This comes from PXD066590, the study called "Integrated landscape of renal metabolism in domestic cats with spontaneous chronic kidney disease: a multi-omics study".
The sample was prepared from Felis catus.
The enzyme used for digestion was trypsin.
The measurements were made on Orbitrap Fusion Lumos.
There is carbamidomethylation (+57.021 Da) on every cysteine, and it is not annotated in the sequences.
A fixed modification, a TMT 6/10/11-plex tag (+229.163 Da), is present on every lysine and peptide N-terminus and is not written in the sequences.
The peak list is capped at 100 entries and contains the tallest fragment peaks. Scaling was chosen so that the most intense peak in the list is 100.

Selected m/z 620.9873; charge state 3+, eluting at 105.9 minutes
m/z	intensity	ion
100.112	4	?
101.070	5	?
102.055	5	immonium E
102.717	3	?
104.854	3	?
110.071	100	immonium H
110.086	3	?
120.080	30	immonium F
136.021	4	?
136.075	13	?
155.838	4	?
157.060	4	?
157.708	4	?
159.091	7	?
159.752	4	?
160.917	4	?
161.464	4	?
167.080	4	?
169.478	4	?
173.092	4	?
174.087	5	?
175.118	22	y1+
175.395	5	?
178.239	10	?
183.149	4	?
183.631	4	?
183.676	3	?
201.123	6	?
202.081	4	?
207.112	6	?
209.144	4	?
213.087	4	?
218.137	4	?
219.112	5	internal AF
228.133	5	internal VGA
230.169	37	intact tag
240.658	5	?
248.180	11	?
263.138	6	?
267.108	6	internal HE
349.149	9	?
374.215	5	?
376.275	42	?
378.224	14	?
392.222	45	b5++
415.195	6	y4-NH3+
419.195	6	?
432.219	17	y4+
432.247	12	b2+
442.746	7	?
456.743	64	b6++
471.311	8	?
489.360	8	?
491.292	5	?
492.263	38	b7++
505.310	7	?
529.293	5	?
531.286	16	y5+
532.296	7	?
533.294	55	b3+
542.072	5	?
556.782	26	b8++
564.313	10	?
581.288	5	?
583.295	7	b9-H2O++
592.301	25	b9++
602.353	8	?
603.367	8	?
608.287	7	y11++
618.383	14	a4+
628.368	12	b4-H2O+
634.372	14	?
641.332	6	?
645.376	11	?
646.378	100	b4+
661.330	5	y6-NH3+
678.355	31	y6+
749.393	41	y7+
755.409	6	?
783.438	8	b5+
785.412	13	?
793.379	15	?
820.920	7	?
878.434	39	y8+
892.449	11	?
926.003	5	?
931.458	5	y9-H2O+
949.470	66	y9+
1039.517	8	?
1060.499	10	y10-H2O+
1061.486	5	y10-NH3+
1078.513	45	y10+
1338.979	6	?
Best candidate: AMTLHEAEAFVGAER
Probability: 99%
Other possibilities: none
Mods: only the fixed ones
Theoretical neutral mass: 1859.9403 Da
Mass error: -0.1 ppm
Protein match: Sema domain-containing protein (UBA7, A0ABI7ZKW7)
Residues: 1162-1176
Species: Felis catus
Stretches of unproven order: A1-M2, G12-E14